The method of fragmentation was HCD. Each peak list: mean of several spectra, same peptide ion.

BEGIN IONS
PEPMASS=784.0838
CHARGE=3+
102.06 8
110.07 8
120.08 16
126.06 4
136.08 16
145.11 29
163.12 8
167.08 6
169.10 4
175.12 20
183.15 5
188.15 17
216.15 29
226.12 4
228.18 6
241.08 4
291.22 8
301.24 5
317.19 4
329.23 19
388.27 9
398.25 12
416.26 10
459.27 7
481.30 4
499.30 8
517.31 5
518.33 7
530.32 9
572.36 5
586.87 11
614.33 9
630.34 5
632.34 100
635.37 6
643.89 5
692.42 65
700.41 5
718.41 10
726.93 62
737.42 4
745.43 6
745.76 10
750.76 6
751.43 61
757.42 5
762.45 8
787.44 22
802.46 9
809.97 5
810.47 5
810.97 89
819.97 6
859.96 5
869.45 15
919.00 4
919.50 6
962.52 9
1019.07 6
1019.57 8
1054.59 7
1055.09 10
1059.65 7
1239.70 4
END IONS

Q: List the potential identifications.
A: (itraq4)-ALSTDPAS(ph)PNLK(itraq4)SQLAAAAR - 99%

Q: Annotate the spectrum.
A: 145.11 = cleaved tag, 169.10 = PA internal, 175.12 = y1, 188.15 = a1, 216.15 = b1, 301.24 = a2, 317.19 = y3, 329.23 = b2, 388.27 = a3, 398.25 = b3-H2O, 416.26 = b3, 459.27 = y5, 499.30 = b4-H2O, 517.31 = b4, 530.32 = y9++, 572.36 = y6, 586.87 = y10++, 614.33 = b5-H2O, 632.34 = b5, 635.37 = y11-NH3++, 643.89 = y11++, 692.42 = y12++, 700.41 = y7, 726.93 = y13-H3PO4++, 751.43 = p-H3PO4+++, 762.45 = y14-H3PO4++, 787.44 = y8, 810.97 = y15-H3PO4++, 859.96 = y15++, 869.45 = b8-H3PO4, 919.00 = y17-H3PO4++, 919.50 = y17-H3PO4++ isotope, 962.52 = y18-H3PO4++, 1019.07 = y19-H3PO4++, 1019.57 = y19-H3PO4++ isotope, 1059.65 = y9

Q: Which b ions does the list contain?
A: b1, b2, b3, b4 and b5.

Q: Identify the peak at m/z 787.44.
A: The peak at m/z 787.44 comes from y8, that is, the last 8 residues (SQLAAAAR), charge 1+.

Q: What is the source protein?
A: Talin-1 (Tln1, P26039), residues 1321 to 1340.

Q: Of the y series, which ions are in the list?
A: y1, y3, y5, y6, y7, y8, y9, y10, y11, y12 and y15.